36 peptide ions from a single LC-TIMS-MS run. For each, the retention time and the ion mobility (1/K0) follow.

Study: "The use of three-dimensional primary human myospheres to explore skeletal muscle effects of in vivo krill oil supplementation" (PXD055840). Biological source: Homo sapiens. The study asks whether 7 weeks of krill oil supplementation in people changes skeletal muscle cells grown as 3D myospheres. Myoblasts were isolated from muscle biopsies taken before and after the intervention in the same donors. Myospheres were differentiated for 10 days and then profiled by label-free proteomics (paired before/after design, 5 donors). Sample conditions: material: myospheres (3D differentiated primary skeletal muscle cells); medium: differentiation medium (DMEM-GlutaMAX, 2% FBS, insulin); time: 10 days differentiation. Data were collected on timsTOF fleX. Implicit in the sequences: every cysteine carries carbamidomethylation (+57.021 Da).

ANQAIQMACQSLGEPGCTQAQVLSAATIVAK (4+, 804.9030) RT 35.6 min; 1/K0 = 0.988
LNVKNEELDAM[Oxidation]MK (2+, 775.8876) RT 18.2 min; 1/K0 = 1.019
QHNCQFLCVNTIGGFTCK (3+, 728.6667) RT 29.0 min; 1/K0 = 0.884
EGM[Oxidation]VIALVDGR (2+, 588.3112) RT 25.3 min; 1/K0 = 0.868
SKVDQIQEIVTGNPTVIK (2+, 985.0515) RT 28.4 min; 1/K0 = 1.144
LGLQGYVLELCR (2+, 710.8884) RT 35.7 min; 1/K0 = 0.967
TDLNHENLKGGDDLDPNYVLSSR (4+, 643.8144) RT 24.4 min; 1/K0 = 0.895
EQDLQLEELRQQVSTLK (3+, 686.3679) RT 31.1 min; 1/K0 = 0.917
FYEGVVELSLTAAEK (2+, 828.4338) RT 35.2 min; 1/K0 = 1.117
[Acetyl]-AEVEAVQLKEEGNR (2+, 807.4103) RT 22.4 min; 1/K0 = 1.060
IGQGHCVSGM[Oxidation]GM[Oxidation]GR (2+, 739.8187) RT 5.7 min; 1/K0 = 0.966
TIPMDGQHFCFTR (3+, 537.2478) RT 25.2 min; 1/K0 = 0.857
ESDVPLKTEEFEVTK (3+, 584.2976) RT 22.7 min; 1/K0 = 0.855
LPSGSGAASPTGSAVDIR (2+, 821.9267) RT 19.3 min; 1/K0 = 1.023
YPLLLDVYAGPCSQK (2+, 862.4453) RT 35.5 min; 1/K0 = 1.070
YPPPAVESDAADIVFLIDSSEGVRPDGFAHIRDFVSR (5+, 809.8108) RT 41.9 min; 1/K0 = 0.961
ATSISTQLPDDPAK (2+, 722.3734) RT 20.1 min; 1/K0 = 0.964
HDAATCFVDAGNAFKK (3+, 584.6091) RT 20.3 min; 1/K0 = 0.866
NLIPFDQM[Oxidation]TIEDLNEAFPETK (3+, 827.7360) RT 41.2 min; 1/K0 = 0.921
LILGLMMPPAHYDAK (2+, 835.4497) RT 34.0 min; 1/K0 = 1.099
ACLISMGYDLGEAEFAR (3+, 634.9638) RT 37.0 min; 1/K0 = 0.882
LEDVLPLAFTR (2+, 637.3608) RT 36.4 min; 1/K0 = 0.904
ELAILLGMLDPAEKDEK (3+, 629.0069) RT 39.9 min; 1/K0 = 0.923
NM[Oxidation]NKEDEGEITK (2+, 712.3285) RT 5.8 min; 1/K0 = 0.917
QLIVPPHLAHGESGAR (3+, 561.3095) RT 17.5 min; 1/K0 = 0.859
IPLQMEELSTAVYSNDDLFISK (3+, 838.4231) RT 41.0 min; 1/K0 = 1.066
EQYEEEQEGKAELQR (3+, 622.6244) RT 11.8 min; 1/K0 = 0.871
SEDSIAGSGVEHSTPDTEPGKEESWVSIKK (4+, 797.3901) RT 20.0 min; 1/K0 = 0.988
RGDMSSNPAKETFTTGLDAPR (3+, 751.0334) RT 19.3 min; 1/K0 = 0.916
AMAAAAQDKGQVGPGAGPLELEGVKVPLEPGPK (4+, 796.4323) RT 30.8 min; 1/K0 = 1.040
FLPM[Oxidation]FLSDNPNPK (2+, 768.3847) RT 31.9 min; 1/K0 = 0.998
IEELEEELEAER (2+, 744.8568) RT 26.9 min; 1/K0 = 0.977
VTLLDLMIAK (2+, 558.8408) RT 41.3 min; 1/K0 = 0.869
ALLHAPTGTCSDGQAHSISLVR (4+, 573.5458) RT 21.3 min; 1/K0 = 0.865
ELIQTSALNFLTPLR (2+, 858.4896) RT 41.1 min; 1/K0 = 1.070
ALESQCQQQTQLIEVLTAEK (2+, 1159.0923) RT 35.2 min; 1/K0 = 1.216